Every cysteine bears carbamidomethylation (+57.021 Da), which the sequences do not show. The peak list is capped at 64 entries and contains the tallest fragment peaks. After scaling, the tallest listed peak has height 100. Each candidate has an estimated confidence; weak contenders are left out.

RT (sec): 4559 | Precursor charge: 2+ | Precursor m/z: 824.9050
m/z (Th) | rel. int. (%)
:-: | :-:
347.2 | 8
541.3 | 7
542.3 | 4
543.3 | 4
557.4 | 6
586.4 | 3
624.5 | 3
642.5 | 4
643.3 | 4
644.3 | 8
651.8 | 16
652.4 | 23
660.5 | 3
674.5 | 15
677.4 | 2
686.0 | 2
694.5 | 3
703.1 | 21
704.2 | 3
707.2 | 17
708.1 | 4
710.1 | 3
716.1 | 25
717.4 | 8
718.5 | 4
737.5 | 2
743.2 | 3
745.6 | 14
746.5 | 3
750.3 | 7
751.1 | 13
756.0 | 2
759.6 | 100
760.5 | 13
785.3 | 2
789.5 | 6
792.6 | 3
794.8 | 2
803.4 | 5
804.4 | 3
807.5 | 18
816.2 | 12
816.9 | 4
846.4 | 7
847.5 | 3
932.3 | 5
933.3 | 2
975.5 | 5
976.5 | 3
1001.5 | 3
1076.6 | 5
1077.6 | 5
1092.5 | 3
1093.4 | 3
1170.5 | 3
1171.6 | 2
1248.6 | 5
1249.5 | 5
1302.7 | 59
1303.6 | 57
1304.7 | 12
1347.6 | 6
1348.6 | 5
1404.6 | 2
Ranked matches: {"AFQPETEECRVGIL": "high, 99%"}
Precursor mass error: +1.7 ppm; Share of listed intensity explained: 66%; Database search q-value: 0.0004; Protein match: FRAS1-related extracellular matrix protein 2 (FREM2, Q5SZK8); Species: Homo sapiens; Observed mass: 1647.795 Da
Fragment assignments:
- 759.6: b_13(2+)
- 1302.7: y_11
- 1303.6: y_11 M+1
- 716.1: y_12(2+)
- 703.1: b_12(2+)
- 651.8: y_11(2+)
- 674.5: b_11(2+) or b_6
- 816.2: precursor-H2O(2+)
- 347.2: b_3
- 717.4: y_6
- 846.4: y_7
- 557.4: y_5
- 789.5: y_13(2+)
- 1347.6: b_11
- 1076.6: y_9
- 1248.6: b_10
- 1348.6: b_11 M+1
- 975.5: y_8
- 932.3: b_8
- 803.4: b_7
- 1249.5: b_10 M+1
- 718.5: y_6 M+1
- 976.5: y_8 M+1
- 847.5: y_7 M+1
- 1092.5: b_9
- 804.4: b_7 M+1
- 1404.6: b_12
- 933.3: b_8 M+1
- 785.3: b_7-H2O

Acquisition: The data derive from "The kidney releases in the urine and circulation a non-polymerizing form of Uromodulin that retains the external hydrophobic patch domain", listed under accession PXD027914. The sample was taken from Homo sapiens. The protein sample was treated with chymotrypsin for digestion. How were the ions fragmented? By CID. Fragment m/z values are accurate only to about 0.5.